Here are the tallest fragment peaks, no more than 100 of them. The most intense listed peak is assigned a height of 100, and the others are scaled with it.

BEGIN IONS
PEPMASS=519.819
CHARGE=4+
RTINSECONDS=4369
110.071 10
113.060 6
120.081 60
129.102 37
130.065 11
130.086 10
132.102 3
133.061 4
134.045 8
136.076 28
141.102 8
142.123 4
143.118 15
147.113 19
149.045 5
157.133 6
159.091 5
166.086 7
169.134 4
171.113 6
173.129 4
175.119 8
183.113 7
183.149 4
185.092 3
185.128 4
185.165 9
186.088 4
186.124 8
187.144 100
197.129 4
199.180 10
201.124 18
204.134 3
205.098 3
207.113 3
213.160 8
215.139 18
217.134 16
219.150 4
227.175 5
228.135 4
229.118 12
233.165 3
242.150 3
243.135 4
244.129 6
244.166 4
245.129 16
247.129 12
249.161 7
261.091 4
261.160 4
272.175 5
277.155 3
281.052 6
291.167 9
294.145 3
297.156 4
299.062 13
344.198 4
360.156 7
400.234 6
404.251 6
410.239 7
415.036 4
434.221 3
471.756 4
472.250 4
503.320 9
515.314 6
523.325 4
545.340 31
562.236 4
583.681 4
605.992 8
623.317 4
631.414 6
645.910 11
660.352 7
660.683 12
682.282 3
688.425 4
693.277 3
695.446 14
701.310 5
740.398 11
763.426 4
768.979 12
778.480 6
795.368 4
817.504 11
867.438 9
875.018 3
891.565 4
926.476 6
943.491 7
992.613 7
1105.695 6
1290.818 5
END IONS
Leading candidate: TIIDPFVGKLTLFKVISGK (confidence 99%)
Modifications: none; Elemental formula: C100H166N22O25; Monoisotopic mass: 2075.2394 Da; Share of listed intensity explained: 59%; Backbone bonds with an ion: 16 of 18; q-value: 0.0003; Measured neutral mass: 2075.247 Da
Annotation:
- 147.113: y1
- 204.134: y2
- 291.167: y3
- 404.251: y4
- 503.320: y5
- 631.414: y6
- 778.480: y7
- 891.565: y8
- 992.613: y9
- 1105.695: y10
- 1290.818: y12
- 645.910: y12++
- 695.446: y13++
- 768.979: y14++
- 817.504: y15++
- 545.340: y15+++
- 875.018: y16++
- 583.681: y16+++
- 215.139: b2
- 129.102: y1-H2O
- 130.086: y1-NH3
- 186.124: y2-H2O
- 197.129: b2-H2O
- 187.144: a2
- 515.314: prec-H2O++++
- 173.129: internal-IS-CO
- 183.113: internal-IS-H2O
- 185.165: internal-VI-CO
- 199.180: internal-II-CO
- 201.124: internal-IS
- 213.160: internal-VI
- 217.134: internal-PF-CO
- 227.175: internal-II
- 229.118: internal-ID
- 233.165: internal-LF-CO
- 245.129: internal-PF
- 261.160: internal-LF
- 344.198: internal-PFV
- 360.156: internal-DPF
- 120.081: immonium F

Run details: Digestion enzyme: trypsin. Recorded with HCD fragmentation (instrument: Orbitrap Exploris 480).